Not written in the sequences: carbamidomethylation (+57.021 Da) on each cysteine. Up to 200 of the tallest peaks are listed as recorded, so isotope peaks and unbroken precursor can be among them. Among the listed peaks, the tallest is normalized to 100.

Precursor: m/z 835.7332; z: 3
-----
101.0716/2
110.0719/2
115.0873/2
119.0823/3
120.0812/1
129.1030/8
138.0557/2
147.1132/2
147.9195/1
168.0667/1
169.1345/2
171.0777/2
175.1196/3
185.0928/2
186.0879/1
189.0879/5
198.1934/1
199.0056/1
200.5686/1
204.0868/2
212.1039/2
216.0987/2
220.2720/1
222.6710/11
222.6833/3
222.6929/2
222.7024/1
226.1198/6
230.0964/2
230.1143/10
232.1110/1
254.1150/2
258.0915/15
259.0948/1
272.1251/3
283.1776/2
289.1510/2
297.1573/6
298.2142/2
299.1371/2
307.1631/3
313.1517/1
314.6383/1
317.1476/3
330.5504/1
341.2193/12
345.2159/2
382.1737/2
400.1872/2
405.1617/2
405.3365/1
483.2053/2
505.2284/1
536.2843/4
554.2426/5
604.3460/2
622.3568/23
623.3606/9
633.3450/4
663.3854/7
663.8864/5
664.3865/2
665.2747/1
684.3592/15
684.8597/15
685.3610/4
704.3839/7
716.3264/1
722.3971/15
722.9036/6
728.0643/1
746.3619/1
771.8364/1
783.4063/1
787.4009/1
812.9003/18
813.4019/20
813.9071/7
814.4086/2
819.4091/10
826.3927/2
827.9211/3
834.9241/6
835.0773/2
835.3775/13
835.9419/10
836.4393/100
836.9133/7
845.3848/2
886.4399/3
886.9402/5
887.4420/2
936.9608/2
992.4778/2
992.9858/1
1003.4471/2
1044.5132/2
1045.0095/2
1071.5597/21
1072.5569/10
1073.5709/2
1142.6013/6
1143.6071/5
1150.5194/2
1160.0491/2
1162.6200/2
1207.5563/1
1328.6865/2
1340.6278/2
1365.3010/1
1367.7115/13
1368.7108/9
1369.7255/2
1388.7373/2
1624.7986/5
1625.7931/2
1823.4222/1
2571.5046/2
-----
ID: STTQSQTFPCPQAPSQHPPSPPK - confident, 99%
Mods: only the fixed ones
Chemical formula: C108H165N31O36S
Monoisotopic mass: 2504.1754 Da
Error: +0.9 ppm
Bonds covered: 12 of 22
Organism: Homo sapiens
Precursor neutral mass: 2504.178 Da
Annotated peaks: 622.3568 (y6), 1071.5597 (y10), 813.4019 (y15 2+ 13C), 812.9003 (y15 2+), 684.3592 (y13 2+), 684.8597 (y13 2+ 13C), 1367.7115 (y13), 341.2193 (y3), 1072.5569 (y10 13C), 1368.7108 (y13 13C), 623.3606 (y6 13C), 129.1030 (y1-H2O), 813.9071 (y15 2+ 13C2), 1142.6013 (y11), 297.1573 (internal-PQA), 554.2426 (internal-PCPQA), 1624.7986 (y15), 1143.6071 (y11 13C), 886.9402 (y16 2+ 13C), 189.0879 (b2), 685.3610 (y13 2+ 13C2), 536.2843 (y10 2+), 886.4399 (y16 2+), 272.1251 (b3-H2O), 317.1476 (internal-TQS), 299.1371 (internal-TQS-H2O), 110.0719 (H immonium), 814.4086 (y15 2+ 13C3), 483.2053 (internal-PCPQ), 1369.7255 (y13 13C2), 1044.5132 (y19 2+), 936.9608 (y17 2+), 1625.7931 (y15 13C), 992.4778 (y18-NH3 2+), 1045.0095 (y19 2+ 13C), 147.1132 (y1), 101.0716 (Q immonium), 604.3460 (y6-H2O), 400.1872 (b4-H2O), 171.0777 (b2-H2O), 405.1617 (internal-FPC), 887.4420 (y16 2+ 13C2), 716.3264 (b7-H2O), 992.9858 (y18-NH3 2+ 13C), 120.0812 (F immonium), 505.2284 (b5), 313.1517 (internal-PSQ)

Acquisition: Origin (species): Homo sapiens. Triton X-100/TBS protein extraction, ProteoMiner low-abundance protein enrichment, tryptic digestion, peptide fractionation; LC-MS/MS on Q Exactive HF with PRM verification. Sample details: material: bladder tissue; method: LC-MS/MS, Q Exactive HF. Spectra were acquired by HCD fragmentation.